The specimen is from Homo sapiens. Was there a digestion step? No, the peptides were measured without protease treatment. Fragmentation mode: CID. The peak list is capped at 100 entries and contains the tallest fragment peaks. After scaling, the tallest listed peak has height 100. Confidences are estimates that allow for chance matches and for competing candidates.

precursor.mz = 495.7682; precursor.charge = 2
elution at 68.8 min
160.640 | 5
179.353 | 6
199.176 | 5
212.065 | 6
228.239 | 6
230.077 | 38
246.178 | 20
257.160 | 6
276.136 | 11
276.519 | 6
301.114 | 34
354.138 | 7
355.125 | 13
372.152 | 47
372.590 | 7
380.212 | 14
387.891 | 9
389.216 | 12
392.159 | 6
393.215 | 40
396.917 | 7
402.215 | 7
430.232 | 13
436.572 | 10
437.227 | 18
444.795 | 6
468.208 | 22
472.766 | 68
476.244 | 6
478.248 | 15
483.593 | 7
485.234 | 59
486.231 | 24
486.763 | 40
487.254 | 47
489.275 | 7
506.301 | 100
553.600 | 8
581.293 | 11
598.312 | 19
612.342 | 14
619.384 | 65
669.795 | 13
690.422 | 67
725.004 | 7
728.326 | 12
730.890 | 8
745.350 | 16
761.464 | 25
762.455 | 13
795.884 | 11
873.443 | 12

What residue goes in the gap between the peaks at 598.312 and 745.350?
Peak-to-peak difference 147.038; matches methionine (M) with oxidation, residue mass 147.035.

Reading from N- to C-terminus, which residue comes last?
That is valine (V).

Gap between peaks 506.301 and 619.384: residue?
A difference of 113.083 is observed; it matches leucine or isoleucine (L/I), residue mass 113.084.

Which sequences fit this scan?
  DNAAIIM(ox)KV (confidence 99%)

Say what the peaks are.
212.065: b2-H2O, 230.077: b2, 246.178: y2, 276.136: int(M(ox)K), 301.114: b3, 354.138: b4-H2O, 355.125: b4-NH3, 372.152: b4, 393.215: y3, 437.227: b8²⁺, 468.208: b5-NH3, 485.234: b5, 486.763: prec-H2O²⁺, 487.254: prec-NH3²⁺, 489.275: y4-NH3, 506.301: y4, 581.293: b6-NH3, 598.312: b6, 619.384: y5, 690.422: y6, 728.326: b7-NH3, 745.350: b7, 761.464: y7, 873.443: b8